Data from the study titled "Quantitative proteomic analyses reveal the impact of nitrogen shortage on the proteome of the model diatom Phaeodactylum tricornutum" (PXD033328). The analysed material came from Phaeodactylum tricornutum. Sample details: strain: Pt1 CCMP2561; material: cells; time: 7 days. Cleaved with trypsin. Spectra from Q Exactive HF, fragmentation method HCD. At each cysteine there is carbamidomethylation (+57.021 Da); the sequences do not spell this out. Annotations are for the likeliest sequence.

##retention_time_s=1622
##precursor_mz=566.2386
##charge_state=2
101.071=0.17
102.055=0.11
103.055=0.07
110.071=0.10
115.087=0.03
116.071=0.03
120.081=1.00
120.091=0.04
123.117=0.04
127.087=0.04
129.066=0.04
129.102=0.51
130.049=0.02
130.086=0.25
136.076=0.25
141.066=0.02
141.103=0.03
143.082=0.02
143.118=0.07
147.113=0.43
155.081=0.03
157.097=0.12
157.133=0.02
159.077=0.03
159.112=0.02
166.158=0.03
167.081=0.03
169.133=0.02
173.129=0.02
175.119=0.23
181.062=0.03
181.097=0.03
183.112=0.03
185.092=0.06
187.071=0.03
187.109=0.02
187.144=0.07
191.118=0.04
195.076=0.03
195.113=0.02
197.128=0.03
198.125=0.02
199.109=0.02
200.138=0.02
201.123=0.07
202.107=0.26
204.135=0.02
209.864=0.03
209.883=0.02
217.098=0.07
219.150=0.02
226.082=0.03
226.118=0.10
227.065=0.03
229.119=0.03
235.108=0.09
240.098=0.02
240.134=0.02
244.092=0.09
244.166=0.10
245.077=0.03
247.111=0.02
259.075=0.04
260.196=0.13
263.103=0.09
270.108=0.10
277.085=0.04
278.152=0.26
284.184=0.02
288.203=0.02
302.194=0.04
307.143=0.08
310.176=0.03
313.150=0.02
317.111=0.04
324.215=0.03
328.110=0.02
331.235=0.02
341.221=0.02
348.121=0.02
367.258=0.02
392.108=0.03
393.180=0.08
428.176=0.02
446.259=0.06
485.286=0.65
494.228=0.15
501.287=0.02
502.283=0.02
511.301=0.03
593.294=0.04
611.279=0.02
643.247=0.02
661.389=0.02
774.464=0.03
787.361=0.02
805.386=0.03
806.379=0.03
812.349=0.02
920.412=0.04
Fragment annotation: 147.113 is y1, 278.152 is y2, 393.180 is y3, 494.228 is y4, 593.294 is y5, 263.103 is b2, 129.102 is y1-H2O, 130.086 is y1-NH3, 235.108 is a2, 348.121 is internal-TDM, 102.055 is immonium E, 120.081 is immonium F
Peptide call: FDEM(ox)VTDMK (0.99)
Modifications: oxidation on M4 | Elemental formula: C47H74N10O18S2 | Calculated mass: 1130.4624 Da | Precursor mass error: +0.2 ppm | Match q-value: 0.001 | From protein: 14-3-3 domain-containing protein (PTTT1_LOCUS22223, A0A8J9X2B9) | Residues: 19-27 | Taxon: Phaeodactylum tricornutum | Observed mass: 1130.463 Da